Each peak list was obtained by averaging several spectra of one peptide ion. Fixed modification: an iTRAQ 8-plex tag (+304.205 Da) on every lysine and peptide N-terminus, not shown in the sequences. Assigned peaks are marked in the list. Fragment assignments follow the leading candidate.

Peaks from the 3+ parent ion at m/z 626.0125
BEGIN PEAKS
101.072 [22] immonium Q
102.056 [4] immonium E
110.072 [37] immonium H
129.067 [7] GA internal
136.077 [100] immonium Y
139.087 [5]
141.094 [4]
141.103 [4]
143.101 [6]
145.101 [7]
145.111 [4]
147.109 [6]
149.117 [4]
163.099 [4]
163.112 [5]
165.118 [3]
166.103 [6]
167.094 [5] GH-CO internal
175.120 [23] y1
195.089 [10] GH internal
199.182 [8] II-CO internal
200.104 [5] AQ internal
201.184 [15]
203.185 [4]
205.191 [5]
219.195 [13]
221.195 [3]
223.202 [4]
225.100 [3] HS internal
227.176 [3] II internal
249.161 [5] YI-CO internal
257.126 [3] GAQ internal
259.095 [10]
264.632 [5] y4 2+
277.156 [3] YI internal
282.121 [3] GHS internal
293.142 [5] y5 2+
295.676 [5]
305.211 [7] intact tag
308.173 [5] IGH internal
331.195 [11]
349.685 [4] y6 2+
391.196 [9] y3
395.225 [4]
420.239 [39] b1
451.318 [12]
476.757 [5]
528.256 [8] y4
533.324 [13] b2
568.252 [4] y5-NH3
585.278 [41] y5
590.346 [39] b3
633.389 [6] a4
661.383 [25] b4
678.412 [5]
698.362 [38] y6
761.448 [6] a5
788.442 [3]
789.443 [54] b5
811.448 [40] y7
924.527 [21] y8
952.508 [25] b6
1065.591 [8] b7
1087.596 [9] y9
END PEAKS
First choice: DIGAQYIIIGHSER [99%]
Modified residues: only the fixed ones
Molecular formula: C76[13C]7H134N23[15N]O25
Theoretical neutral mass: 1875.0157 Da
Explained intensity: 81%
Backbone bonds with an ion: 12 of 13
Stretches of unproven order: S12-E13

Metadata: The sample is from Escherichia coli. Note that fragmentation was by HCD.